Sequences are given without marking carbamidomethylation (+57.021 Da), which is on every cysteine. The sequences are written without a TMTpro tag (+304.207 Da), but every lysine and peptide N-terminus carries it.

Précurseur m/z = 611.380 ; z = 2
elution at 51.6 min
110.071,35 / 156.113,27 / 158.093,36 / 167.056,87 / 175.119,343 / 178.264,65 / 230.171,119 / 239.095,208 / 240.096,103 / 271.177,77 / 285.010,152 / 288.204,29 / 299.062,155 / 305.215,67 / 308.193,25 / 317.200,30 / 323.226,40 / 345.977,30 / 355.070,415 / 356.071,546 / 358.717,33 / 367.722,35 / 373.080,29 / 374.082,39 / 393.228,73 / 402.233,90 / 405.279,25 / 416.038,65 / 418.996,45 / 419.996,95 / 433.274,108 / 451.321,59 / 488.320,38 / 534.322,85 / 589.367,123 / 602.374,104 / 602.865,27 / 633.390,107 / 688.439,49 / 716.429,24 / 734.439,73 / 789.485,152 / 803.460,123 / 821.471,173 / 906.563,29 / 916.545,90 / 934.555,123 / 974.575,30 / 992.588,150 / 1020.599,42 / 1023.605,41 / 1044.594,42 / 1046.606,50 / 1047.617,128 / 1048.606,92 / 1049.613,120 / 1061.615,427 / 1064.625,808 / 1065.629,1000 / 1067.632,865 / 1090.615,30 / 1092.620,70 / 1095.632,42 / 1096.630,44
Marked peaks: {"158.09": "y1-NH3", "175.12": "y1", "271.18": "y2-NH3", "288.20": "y2", "305.22": "cleaved tag", "405.28": "a1", "433.27": "b1", "488.32": "y4", "534.32": "b2", "589.37": "y5", "602.37": "parent-H2O++", "602.87": "parent-NH3++", "633.39": "b3", "688.44": "y6", "716.43": "b4-H2O", "734.44": "b4", "789.49": "y7", "803.46": "b5-H2O", "821.47": "b5", "906.56": "a6", "916.55": "b6-H2O", "934.56": "b6"}
Putative peptide: QTVTSLLR
P(correct): 99%
PTMs: only the fixed ones
Formula: C47[13C]7H97N13[15N]2O16
Taxon: Mus musculus

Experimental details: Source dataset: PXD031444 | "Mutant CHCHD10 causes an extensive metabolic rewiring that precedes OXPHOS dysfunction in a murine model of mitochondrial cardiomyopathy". The sample originates from Mus musculus. Sample details: material: heart. The proteins had been digested by trypsin. Acquisition: HCD on Orbitrap Fusion Lumos.